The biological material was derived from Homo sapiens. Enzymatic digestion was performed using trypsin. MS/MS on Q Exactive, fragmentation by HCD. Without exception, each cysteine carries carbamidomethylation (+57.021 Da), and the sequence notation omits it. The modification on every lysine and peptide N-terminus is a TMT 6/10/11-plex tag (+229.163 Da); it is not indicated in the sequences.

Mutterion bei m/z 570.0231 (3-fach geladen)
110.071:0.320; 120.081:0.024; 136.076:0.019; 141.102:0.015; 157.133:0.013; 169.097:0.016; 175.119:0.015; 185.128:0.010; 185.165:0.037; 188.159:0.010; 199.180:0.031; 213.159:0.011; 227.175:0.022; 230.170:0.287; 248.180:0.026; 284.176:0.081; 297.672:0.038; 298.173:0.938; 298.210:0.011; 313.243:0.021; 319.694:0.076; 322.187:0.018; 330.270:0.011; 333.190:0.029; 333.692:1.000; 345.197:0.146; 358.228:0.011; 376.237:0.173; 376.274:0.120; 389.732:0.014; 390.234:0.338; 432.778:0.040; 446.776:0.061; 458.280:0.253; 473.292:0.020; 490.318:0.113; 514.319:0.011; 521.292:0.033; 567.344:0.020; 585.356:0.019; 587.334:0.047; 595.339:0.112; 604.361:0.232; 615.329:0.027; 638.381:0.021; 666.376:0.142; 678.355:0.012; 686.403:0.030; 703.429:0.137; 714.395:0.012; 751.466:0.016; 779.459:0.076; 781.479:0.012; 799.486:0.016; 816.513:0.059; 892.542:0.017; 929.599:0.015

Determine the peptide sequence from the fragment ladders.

Converting the precursor at m/z 570.0231 (3+) to neutral mass gives 1707.047 Da.

The y series is read from the C-terminus and starts from water plus a proton (19.018):
y1 376.274: +357.256 = K(+229.16)
y2 490.318: +114.044 = N
y3 604.361: +114.043 = N
y4 703.429: +99.068 = V
y5 816.513: +113.084 = L/I
y6 929.599: +113.086 = L/I
Last y ion to MH+: 778.46 = a gap, not read here

The b ions, taken from the N-terminus, build up from a proton (1.007):
b1 345.197: +344.190 = tentatively D, after taking off the terminal +229.16
b2 458.280: +113.083 = L/I
b3 595.339: +137.059 = H
b4 666.376: +71.037 = A
b5 779.459: +113.083 = L/I
b6 892.542: +113.083 = L/I

So far the sequence reads [gap 344.190]LHALLLVNNK, with masses in place of the unread parts. Read L as L or I.

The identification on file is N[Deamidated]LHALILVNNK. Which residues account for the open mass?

[TMT6plex]-N[Deamidated] accounts for the 344.190 gap (calc. 344.190).
Whole peptide: calculated 1707.045 Da, measured 1707.047.

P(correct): 0.99
Assigned peaks:
| m/z | ion |
|---|---|
| 110.071 | immonium H |
| 157.133 | internal AL-28 |
| 185.128 | internal AL |
| 185.165 | internal LV-28 |
| 199.180 | internal LI-28 |
| 213.159 | internal LV |
| 227.175 | internal LI |
| 230.170 | intact tag |
| 298.173 | b3^2 |
| 298.210 | internal ALI |
| 322.187 | internal LHA |
| 333.692 | b4^2 |
| 345.197 | b1 |
| 376.274 | y1 |
| 390.234 | b5^2 |
| 446.776 | b6^2 |
| 458.280 | b2 |
| 473.292 | y2-17 |
| 490.318 | y2 |
| 567.344 | a3 |
| 587.334 | y3-17 |
| 595.339 | b3 |
| 604.361 | y3 |
| 638.381 | a4 |
| 666.376 | b4 |
| 686.403 | y4-17 |
| 703.429 | y4 |
| 751.466 | a5 |
| 779.459 | b5 |
| 799.486 | y5-17 |
| 816.513 | y5 |
| 892.542 | b6 |
| 929.599 | y6 |